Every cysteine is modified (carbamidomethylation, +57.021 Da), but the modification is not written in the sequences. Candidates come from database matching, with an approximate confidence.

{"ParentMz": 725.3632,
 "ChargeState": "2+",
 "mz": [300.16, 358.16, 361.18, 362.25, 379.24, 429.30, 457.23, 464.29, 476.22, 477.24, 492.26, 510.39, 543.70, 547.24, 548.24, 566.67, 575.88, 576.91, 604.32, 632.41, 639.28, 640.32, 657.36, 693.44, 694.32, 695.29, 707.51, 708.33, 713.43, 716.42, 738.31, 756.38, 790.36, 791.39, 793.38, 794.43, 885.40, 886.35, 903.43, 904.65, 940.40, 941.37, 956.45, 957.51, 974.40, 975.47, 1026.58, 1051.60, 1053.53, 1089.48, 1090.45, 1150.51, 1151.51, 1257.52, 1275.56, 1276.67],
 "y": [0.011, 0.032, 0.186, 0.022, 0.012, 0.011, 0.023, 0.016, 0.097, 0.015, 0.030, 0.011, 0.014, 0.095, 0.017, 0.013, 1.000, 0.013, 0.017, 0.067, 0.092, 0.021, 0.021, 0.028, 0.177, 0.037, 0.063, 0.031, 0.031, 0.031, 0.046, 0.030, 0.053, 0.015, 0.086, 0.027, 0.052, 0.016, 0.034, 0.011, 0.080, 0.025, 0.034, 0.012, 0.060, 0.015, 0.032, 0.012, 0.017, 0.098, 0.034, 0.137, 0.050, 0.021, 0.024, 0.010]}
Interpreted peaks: 300.16 -> b3, 361.18 -> y2, 362.25 -> y2 isotope, 476.22 -> y3, 477.24 -> y3 isotope, 492.26 -> b5-H2O, 547.24 -> y4, 548.24 -> y4 isotope, 575.88 -> y9^2+, 632.41 -> y10^2+, 639.28 -> b6-H2O, 657.36 -> b6, 694.32 -> y5, 695.29 -> y5 isotope, 716.42 -> p-H2O^2+, 738.31 -> b7-H2O, 756.38 -> b7, 793.38 -> y6, 794.43 -> y6 isotope, 885.40 -> b8-H2O, 886.35 -> b8-H2O isotope, 903.43 -> b8, 940.40 -> y7, 941.37 -> y7 isotope, 956.45 -> b9-H2O, 957.51 -> b9-H2O isotope, 974.40 -> b9, 975.47 -> b9 isotope, 1089.48 -> b10, 1090.45 -> b10 isotope, 1150.51 -> y9, 1151.51 -> y9 isotope, 1257.52 -> b11-H2O, 1275.56 -> b11, 1276.67 -> b11 isotope
Rank 1: EGLPLM[Oxidation]VFAN[Deamidated]WR
Estimated probability: 99%
Runners-up: n/a
Formula: C67H100N16O18S; Explained intensity: 85%; Species: Homo sapiens; Residues the ladder does not order: E1-G2, P4-L5

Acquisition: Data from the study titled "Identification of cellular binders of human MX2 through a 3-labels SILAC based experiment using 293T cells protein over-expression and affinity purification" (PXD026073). The analysed material came from Homo sapiens. SILAC-labelled 293T cells transfected with tagged constructs; streptavidin affinity purification; pooled samples on SDS-PAGE, in-gel trypsin digestion; nanoLC C18 reversed phase, Orbitrap Velos Pro, data-dependent Top20 CID. Experimental condition: strain: 293T; material: cell lysate; extract: streptavidin affinity purification. Protease: trypsin. Run on LTQ Orbitrap Velos. MS2 resolution: low (0.5 m/z tolerance).